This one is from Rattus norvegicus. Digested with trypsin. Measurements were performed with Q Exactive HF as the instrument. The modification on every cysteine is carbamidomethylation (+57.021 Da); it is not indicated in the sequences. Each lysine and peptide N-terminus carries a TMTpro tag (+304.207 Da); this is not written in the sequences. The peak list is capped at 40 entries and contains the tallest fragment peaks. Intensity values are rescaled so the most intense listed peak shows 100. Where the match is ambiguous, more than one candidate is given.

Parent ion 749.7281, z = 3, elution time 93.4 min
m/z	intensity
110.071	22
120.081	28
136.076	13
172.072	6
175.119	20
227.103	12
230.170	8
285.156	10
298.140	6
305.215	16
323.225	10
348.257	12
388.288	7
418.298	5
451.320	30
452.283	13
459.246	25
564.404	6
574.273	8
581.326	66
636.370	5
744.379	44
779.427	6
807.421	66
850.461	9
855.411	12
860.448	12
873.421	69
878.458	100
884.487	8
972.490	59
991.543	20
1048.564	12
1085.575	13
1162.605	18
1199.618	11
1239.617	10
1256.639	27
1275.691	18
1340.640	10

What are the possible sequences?
FEPEALGNLVEGLDFHR (prob. 0.99)

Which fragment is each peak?
175.12 -> y1; 459.25 -> y3; 574.27 -> y4; 744.38 -> y6; 873.42 -> y7; 972.49 -> y8; 1085.58 -> y9; 1199.62 -> y10; 1256.64 -> y11; 452.28 -> b1; 581.33 -> b2; 807.42 -> b4; 878.46 -> b5; 991.54 -> b6; 1048.56 -> b7; 1162.61 -> b8; 1275.69 -> b9; 855.41 -> y7-H2O; 1239.62 -> y11-NH3; 860.45 -> b5-H2O; 779.43 -> a4; 850.46 -> a5; 172.07 -> internal GN; 227.10 -> internal EP; 285.16 -> internal LGN; 298.14 -> internal PEA; 110.07 -> H immonium; 120.08 -> F immonium; 305.22 -> cleaved tag

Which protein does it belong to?
Calcium/calmodulin-dependent protein kinase type II subunit alpha (Camk2a, P11275), residues 380 to 396.

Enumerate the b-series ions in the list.
b1, b2, b4, b5, b6, b7, b8 and b9.

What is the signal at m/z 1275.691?
The ion observed at m/z 1275.691 is b9. It represents the first 9 residues (FEPEALGNL), charge 1+.

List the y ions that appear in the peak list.
y1, y3, y4, y6, y7, y8, y9, y10 and y11.